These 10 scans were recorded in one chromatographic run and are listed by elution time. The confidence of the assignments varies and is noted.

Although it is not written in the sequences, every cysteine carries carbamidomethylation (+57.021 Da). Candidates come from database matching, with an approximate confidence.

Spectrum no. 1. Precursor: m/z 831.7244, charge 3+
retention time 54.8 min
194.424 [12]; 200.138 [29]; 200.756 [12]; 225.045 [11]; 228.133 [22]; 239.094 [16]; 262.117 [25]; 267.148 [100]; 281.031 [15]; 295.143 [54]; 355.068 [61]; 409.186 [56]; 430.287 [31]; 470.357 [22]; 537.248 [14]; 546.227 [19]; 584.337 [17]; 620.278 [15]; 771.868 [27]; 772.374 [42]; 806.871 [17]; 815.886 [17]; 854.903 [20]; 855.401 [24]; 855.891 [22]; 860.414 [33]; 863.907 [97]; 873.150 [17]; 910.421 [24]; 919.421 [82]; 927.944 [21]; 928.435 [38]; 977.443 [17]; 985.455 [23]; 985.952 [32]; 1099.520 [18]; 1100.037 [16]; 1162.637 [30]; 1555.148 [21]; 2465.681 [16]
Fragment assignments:
430.29  y3+
860.41  y7+
771.87  y13++
863.91  y15++
927.94  y16++
985.46  y17++
295.14  b2+
409.19  b3+
806.87  y14-NH3++
854.90  y15-H2O++
855.40  y15-NH3++
919.42  y16-NH3++
620.28  b5-NH3+
267.15  a2+
200.14  internal NL-CO
228.13  internal NL
262.12  internal FN
772.37  y13++ iso1
985.95  y17++ iso1
Candidates:
#1 FFNLDQPSPMNKPDEEGDRVR with an M+2 precursor | 85%
#2 FFNLDQ(deam)PSPMNKPDEEGDRVR with an M+1 precursor | 5%

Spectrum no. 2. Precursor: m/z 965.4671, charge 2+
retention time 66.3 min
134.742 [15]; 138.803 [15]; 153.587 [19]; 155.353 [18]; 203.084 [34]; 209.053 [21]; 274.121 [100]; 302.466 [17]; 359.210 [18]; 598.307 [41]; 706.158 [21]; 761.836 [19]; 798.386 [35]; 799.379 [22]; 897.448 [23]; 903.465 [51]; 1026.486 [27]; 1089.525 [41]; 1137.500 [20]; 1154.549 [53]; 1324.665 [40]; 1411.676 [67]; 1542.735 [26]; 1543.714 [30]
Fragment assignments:
598.31  y5+
798.39  y7+
897.45  y8+
1026.49  y9+
1154.55  y10+
1324.67  y12+
1411.68  y13+
1542.74  y14+
203.08  b2+
274.12  b3+
Candidates:
#1 MAALMSGIQEVAEAHSQR with an M+1 precursor | 99%

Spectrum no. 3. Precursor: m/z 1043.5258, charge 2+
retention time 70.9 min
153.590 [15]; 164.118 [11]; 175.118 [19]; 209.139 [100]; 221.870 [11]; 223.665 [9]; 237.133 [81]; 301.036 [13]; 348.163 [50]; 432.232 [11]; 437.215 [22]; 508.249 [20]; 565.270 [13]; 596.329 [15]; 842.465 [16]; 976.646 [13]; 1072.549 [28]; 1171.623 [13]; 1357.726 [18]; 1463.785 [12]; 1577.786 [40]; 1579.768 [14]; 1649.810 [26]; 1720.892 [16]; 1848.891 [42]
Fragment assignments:
175.12  y1+
596.33  y6+
842.47  y8+
1072.55  y10+
1171.62  y11+
1357.73  y13+
1577.79  y15+
1848.89  y18+
237.13  b2+
437.22  b4+
508.25  b5+
565.27  b6+
348.16  b3-H2O+
209.14  a2+
Candidates:
#1 HVEAAGYSVVTEFVGHGIGR with an M+1 precursor | 99%

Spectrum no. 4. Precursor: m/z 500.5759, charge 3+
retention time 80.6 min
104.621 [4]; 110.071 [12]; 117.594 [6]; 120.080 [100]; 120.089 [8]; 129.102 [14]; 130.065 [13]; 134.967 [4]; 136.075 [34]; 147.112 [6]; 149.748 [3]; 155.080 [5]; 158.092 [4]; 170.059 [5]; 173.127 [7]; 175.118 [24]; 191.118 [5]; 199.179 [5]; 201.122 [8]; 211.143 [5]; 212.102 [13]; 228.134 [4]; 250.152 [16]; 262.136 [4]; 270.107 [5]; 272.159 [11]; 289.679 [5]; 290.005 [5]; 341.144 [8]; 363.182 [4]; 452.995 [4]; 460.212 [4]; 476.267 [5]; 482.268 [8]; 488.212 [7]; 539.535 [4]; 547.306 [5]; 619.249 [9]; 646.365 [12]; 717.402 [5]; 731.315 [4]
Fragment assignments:
175.12  y1+
250.15  y4++
646.37  y5+
717.40  y6+
619.25  b6+
158.09  y1-NH3+
482.27  y4-NH3+
212.10  internal PN
228.13  internal NI
270.11  internal PDG
341.14  internal PDGA
488.21  internal PDGAF
120.08  Imm-F
136.08  Imm-Y
Candidates:
#1 MPDGAFYAFPNIR with an M+1 precursor | 90%

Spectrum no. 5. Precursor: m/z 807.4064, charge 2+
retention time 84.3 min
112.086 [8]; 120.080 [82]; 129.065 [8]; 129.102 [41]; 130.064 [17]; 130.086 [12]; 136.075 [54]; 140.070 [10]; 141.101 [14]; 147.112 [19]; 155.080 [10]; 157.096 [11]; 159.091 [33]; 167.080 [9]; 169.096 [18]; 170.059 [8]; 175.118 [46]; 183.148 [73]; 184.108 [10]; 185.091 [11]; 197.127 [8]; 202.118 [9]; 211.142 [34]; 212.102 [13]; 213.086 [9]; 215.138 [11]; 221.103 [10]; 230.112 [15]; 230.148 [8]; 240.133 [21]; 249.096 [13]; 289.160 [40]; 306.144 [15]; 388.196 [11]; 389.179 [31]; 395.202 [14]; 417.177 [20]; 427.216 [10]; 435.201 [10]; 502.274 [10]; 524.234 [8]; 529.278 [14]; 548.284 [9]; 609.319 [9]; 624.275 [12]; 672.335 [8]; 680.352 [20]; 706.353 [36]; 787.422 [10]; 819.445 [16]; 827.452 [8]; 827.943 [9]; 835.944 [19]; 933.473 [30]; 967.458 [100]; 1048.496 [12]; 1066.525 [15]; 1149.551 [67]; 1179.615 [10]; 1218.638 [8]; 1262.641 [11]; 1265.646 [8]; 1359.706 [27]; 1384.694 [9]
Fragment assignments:
175.12  y1+
289.16  y2+
624.28  y5+
967.46  y8+
1066.53  y9+
1179.62  y10+
230.11  b2+
212.10  b2-H2O+
213.09  b2-NH3+
417.18  b4-NH3+
529.28  b5-H2O+
202.12  a2+
306.14  internal TGF
112.09  Imm-R-NH3
120.08  Imm-F
136.08  Imm-Y
Candidates:
#1 QTGFLVPFVGYDNR with an M+1 precursor | 99%

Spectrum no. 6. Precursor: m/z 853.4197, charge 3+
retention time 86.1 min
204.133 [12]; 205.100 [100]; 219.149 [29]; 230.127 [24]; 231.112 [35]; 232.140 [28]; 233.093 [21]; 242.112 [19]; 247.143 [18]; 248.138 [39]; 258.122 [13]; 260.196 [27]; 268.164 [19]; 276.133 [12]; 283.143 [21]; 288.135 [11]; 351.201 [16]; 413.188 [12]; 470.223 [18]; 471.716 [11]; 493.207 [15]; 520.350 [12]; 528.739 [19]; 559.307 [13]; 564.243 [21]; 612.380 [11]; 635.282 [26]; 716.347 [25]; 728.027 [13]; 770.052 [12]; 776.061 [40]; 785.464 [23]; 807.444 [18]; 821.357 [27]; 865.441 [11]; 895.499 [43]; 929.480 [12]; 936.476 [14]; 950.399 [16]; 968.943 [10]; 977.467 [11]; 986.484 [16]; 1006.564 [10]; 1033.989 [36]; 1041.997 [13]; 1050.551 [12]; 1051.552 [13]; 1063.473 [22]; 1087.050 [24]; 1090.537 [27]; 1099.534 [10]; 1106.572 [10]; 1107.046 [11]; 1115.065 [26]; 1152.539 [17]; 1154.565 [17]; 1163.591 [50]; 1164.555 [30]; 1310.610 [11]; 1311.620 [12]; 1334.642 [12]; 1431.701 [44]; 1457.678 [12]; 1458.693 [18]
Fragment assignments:
260.20  y2+
520.35  y4+
785.46  y6+
1050.55  y8+
986.48  y16++
1115.07  y19++
1163.59  y20++
776.06  y20+++
233.09  b2+
1152.54  b11+
1106.57  y19-NH3++
205.10  a2+
242.11  internal PGS
470.22  internal PGSLD
1051.55  y8+ iso1
Candidates:
#1 TMPGSLDEALHNLEKDHQFLLK plus a sodium ion in place of a proton (+21.982 Da), site not determined | 40%

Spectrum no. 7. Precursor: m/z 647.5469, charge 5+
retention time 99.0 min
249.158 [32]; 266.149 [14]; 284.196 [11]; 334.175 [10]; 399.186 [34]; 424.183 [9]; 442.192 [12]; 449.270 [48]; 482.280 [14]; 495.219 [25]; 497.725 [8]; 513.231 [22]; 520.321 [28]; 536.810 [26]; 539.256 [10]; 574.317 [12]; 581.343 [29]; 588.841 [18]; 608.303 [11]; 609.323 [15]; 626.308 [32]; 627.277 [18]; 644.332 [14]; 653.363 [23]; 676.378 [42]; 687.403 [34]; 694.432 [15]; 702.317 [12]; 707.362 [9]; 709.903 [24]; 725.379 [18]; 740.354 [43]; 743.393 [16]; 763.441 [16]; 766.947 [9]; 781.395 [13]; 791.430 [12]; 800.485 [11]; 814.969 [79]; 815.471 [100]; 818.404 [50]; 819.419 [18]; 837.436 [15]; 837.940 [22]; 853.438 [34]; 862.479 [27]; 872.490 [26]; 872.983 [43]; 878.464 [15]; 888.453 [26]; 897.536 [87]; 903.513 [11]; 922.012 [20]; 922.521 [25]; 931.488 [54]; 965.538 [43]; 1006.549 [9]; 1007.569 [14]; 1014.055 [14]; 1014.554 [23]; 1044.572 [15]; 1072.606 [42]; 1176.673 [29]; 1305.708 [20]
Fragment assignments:
520.32  y4+
763.44  y6+
878.46  y7+
1006.55  y8+
1176.67  y10+
588.84  y10++
1305.71  y11+
653.36  y11++
709.90  y12++
814.97  y14++
872.49  y15++
922.01  y16++
965.54  y17++
1014.06  y18++
676.38  y18+++
644.33  b7+
743.39  b8+
442.19  b5-H2O+
513.23  b6-H2O+
626.31  b7-H2O+
725.38  b8-H2O+
888.45  b9-H2O+
284.20  internal ALV
334.18  internal YIG
399.19  internal PSVD
609.32  internal PSVDPL
815.47  y14++ iso1
922.52  y16++ iso1
1014.55  y18++ iso1
Candidates:
#1 ETAGTALVYIGEPSVDPLIEGLKDKDFVVR with an M+2 precursor | 90%

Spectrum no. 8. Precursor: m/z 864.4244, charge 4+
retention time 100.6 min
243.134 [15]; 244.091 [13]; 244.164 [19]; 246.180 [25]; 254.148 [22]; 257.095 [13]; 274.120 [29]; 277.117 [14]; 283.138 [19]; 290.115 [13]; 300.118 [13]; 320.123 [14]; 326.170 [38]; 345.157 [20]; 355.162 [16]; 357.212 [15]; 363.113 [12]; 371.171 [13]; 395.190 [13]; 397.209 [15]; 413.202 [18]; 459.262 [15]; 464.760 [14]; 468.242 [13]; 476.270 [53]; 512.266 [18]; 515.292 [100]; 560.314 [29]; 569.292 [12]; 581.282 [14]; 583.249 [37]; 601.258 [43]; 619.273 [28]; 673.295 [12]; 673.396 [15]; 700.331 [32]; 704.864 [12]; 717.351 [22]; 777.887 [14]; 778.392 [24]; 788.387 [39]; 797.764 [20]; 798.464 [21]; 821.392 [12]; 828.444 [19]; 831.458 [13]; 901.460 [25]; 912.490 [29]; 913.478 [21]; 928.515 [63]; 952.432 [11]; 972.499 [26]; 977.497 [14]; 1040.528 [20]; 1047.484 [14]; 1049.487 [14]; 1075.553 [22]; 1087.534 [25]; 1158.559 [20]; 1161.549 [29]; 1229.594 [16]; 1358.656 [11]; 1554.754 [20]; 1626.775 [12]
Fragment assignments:
515.29  y4+
717.35  y6+
788.39  y7+
901.46  y8+
972.50  y9+
1087.53  y10+
1158.56  y11+
1229.59  y12+
1358.66  y13+
1554.75  y15+
777.89  y15++
274.12  b2+
345.16  b3+
700.33  y6-NH3+
300.12  internal SDP
326.17  internal EPV
363.11  internal CAM
468.24  internal PVEAA
778.39  y15++ iso1
Candidates:
#1 LCAMNLLLHGIGSQDFEPVEAADALASDPKDR with an M+1 precursor | 85%

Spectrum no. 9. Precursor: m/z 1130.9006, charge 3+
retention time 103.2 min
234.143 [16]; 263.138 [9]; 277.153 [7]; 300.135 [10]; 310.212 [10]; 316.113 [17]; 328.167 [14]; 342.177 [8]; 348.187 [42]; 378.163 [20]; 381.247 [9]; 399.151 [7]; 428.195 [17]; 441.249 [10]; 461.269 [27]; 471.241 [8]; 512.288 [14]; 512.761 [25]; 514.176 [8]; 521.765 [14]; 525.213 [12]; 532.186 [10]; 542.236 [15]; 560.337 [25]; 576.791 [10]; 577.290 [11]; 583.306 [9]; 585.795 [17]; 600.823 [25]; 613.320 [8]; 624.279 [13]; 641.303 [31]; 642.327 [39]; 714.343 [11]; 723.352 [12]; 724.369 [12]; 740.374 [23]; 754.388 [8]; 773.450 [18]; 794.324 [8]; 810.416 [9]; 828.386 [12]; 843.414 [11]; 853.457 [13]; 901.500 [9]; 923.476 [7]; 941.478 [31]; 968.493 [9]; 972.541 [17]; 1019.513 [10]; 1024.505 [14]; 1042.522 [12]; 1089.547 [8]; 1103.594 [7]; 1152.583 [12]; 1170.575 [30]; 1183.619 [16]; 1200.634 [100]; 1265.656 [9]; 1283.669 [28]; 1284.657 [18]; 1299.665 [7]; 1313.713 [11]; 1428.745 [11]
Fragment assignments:
234.14  y2+
348.19  y3+
461.27  y4+
560.34  y5+
773.45  y7+
901.50  y8+
972.54  y9+
1103.59  y10+
1200.63  y11+
600.82  y11++
1313.71  y12+
1428.75  y13+
328.17  b3+
441.25  b4+
512.29  b5+
714.34  b7+
828.39  b9+
941.48  b10+
1042.52  b11+
1170.58  b12+
1283.67  b13+
1183.62  y11-NH3+
1024.51  b11-H2O+
1265.66  b13-H2O+
263.14  internal YV
277.15  internal IY
300.14  internal PMA
310.21  internal PVL
316.11  internal DAE
342.18  internal QNV
378.16  internal YVD
381.25  internal PVLA
428.20  internal PMAQ
542.24  internal PMAQN
583.31  internal PVLASD
641.30  internal PMAQNV
Candidates:
#1 MPVLASDGGLTQIYVDAETDIPMAQNVVINSK with an M+1 precursor | 95%

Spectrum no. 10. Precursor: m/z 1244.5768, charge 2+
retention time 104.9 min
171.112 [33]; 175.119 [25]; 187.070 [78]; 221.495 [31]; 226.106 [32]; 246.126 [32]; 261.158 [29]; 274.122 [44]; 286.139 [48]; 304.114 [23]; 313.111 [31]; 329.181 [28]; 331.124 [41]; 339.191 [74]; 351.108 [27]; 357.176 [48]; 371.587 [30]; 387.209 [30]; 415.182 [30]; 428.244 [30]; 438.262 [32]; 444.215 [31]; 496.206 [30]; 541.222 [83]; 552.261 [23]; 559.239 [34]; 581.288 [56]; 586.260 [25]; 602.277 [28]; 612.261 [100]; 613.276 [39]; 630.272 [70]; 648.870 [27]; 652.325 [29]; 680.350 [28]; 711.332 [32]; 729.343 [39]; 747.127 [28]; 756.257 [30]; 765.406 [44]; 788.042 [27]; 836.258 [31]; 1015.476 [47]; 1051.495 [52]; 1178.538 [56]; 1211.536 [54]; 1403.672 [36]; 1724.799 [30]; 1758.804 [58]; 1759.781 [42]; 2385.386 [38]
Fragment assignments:
1015.48  y9+
1758.80  y17+
331.12  b4+
444.22  b5+
559.24  b6+
630.27  b7+
729.34  b8+
304.11  y3-H2O+
313.11  b4-H2O+
541.22  b6-H2O+
612.26  b7-H2O+
711.33  b8-H2O+
602.28  a7+
286.14  internal GLD
357.18  internal GEGL
415.18  internal EGLD
Candidates:
#1 SGEGLDAVGNEAGMIAHAVCLIESS with an M+1 precursor | 90%

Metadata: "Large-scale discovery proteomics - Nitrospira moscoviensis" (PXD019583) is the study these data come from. Source species: Nitrospira moscoviensis. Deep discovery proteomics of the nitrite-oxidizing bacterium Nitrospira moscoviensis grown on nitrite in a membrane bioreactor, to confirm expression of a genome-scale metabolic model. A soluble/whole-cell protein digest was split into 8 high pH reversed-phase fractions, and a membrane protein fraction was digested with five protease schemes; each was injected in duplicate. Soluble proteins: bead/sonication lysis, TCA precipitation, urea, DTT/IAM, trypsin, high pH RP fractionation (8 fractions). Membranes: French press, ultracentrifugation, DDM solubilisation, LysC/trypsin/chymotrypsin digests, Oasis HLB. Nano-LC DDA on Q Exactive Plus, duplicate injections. Conditions of this sample: run type: fraction series; strain: M-1; genome: NZ_CP011801.1; material: cells; medium: NOB mineral salts medium with nitrite; setting: membrane bioreactor, steady state; extract: soluble protein fraction, high pH reversed-phase fractionated; fraction: high pH fraction 6. Proteins were subjected to digestion with trypsin.